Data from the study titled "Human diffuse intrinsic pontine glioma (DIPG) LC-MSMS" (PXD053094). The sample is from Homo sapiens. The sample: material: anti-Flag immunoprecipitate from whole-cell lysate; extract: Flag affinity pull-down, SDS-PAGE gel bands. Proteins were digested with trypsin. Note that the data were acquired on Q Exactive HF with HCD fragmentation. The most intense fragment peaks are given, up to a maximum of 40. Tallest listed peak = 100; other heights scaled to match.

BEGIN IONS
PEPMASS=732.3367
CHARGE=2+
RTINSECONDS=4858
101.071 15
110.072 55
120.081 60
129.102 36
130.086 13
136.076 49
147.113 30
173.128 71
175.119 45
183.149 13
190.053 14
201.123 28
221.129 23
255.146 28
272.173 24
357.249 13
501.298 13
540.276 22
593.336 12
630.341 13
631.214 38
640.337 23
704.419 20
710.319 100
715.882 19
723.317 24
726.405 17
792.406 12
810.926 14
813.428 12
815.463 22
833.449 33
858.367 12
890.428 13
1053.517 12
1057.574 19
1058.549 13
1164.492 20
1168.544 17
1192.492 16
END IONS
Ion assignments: no assignments
Best match: none found